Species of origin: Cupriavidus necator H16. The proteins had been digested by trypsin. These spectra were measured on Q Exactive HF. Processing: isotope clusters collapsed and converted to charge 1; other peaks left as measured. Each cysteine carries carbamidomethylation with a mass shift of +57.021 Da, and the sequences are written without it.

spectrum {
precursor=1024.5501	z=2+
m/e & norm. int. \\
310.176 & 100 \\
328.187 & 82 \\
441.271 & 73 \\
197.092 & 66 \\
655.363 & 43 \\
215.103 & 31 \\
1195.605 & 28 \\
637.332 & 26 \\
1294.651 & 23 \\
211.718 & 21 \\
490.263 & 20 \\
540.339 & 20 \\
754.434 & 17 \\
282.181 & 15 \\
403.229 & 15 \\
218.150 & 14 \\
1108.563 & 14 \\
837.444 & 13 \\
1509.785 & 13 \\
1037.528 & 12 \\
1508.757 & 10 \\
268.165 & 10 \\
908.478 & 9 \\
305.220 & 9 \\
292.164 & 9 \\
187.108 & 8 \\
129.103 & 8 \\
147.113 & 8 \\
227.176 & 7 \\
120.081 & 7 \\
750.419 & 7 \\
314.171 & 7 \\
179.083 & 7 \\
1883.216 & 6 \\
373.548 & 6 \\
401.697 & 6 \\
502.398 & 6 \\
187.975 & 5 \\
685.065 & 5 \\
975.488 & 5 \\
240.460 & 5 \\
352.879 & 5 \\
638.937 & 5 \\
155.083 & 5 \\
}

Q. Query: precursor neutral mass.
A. From (m/z − 1.00728) × 2 we get 2047.086 Da.

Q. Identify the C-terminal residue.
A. K, lysine.

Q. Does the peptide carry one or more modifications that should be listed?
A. Yes, namely acetylation on the N-terminus.

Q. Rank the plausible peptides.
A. [Acetyl]-ATILVDVVSAEASIFSGQAK
Chance of being right: 99%

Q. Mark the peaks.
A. 120.081 = immonium F, 129.103 = y1-H2O, 147.113 = y1, 187.108 = a2, 197.092 = b2-H2O, 215.103 = b2, 218.150 = y2, 227.176 = internal IL, 310.176 = b3-H2O, 314.171 = internal VDV, 328.187 = b3, 403.229 = y4, 441.271 = b4, 490.263 = y5, 540.339 = b5, 637.332 = y6, 655.363 = b6, 750.419 = y7, 754.434 = b7, 837.444 = y8, 908.478 = y9, 1037.528 = y10, 1108.563 = y11, 1195.605 = y12, 1294.651 = y13, 1508.757 = y15

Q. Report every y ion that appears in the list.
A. y1, y2, y4, y5, y6, y7, y8, y9, y10, y11, y12, y13 and y15.

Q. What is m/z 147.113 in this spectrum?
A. m/z 147.113 is labelled y1, which refers to the last residue (K), charge 1+.